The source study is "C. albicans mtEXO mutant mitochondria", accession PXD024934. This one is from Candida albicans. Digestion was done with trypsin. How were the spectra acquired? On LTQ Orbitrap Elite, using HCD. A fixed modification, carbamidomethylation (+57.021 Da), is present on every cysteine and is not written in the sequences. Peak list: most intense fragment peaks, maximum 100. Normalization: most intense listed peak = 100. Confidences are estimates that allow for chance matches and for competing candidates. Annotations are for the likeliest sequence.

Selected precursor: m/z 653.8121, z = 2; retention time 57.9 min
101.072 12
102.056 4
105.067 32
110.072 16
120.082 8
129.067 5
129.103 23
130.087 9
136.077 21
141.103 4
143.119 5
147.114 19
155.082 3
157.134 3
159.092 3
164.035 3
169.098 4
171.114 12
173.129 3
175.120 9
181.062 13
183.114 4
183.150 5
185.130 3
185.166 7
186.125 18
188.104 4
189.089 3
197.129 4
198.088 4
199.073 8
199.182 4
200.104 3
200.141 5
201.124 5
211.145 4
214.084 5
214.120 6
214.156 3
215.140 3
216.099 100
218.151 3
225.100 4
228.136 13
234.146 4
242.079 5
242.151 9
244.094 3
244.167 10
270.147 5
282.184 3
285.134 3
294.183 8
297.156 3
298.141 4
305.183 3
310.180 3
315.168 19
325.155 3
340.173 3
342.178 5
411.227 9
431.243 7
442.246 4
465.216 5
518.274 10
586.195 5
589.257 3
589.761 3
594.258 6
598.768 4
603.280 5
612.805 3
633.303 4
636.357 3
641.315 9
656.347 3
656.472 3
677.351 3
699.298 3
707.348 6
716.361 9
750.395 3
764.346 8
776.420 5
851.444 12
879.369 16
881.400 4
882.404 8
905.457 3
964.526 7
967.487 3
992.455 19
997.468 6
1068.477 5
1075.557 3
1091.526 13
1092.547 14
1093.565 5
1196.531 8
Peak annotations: 147.114 is y(1)+, 294.183 is y(2)+, 431.243 is y(3)+, 518.274 is y(4)+, 633.303 is y(5)+, 764.346 is y(6)+, 879.369 is y(7)+, 992.455 is y(8)+, 1091.526 is y(9)+, 216.099 is b(2)+, 315.168 is b(3)+, 129.103 is y(1)-H2O+, 130.087 is y(1)-NH3+, 198.088 is b(2)-H2O+, 199.073 is b(2)-NH3+, 297.156 is b(3)-H2O+, 298.141 is b(3)-NH3+, 411.227 is b(4)-NH3+, 188.104 is a(2)+, 101.072 is imm. Q, 110.072 is imm. H, 120.082 is imm. F
Plausible peptides: {"SQVIDMDSHFK": 0.99}
Intensity explained: 42%
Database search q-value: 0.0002
Species: Candida albicans
Order not fixed by the main ion series: S1-Q2